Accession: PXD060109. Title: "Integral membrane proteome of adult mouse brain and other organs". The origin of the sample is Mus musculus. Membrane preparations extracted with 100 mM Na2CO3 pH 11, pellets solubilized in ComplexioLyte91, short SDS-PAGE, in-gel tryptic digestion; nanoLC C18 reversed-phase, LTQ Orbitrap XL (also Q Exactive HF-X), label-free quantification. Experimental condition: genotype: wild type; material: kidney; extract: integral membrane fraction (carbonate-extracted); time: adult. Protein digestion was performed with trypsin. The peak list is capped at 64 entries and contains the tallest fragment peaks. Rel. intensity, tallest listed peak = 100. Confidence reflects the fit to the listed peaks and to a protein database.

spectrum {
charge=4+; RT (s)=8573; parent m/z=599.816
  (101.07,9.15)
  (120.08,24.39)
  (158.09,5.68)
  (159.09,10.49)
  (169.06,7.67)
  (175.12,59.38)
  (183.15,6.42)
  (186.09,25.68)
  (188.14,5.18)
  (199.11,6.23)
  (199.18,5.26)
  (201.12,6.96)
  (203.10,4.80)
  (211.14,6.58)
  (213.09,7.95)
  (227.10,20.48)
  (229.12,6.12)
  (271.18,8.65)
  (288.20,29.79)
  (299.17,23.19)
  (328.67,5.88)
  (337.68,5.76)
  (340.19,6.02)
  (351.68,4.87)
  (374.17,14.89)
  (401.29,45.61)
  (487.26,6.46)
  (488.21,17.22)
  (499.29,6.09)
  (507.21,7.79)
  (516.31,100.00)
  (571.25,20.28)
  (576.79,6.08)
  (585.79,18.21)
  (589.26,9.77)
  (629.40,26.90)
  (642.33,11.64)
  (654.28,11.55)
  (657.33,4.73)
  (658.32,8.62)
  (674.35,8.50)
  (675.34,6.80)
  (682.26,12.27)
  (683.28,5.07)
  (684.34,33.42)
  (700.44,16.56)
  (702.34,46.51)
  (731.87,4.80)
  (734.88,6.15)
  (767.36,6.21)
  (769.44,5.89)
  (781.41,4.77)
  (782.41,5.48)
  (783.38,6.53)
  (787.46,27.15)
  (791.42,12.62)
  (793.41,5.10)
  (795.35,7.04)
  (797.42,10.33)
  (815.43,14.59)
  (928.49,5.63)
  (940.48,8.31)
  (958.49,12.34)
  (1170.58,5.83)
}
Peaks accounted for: 175.12: y(1); 288.20: y(2); 401.29: y(3); 516.31: y(4); 629.40: y(5); 700.44: y(6); 787.46: y(7); 1170.58: y(10); 585.79: y(10)²⁺; 642.33: y(11)²⁺; 734.88: y(13)²⁺; 791.42: y(14)²⁺; 211.14: b(2); 340.19: b(3); 487.26: b(4); 702.34: b(6); 815.43: b(7); 158.09: y(1)-NH3; 271.18: y(2)-NH3; 499.29: y(4)-NH3; 576.79: y(10)-H2O²⁺; 782.41: y(14)-H2O²⁺; 684.34: b(6)-H2O; 797.42: b(7)-H2O; 183.15: a(2); 674.35: a(6); 186.09: int GQ; 199.11: int PE-CO; 201.12: int ID-CO; 227.10: int PE; 229.12: int ID; 299.17: int IGQ; 374.17: int PEF; 488.21: int PEFN; 589.26: int PEFNT; 101.07: imm Q; 120.08: imm F
Assignment: IPEFNTIIGQLPDFSAIDLIR + an aluminium ion in place of three protons (+23.958 Da) (site open)
Estimated confidence: very likely
Taxon: Mus musculus
Neutral mass: 2395.235 Da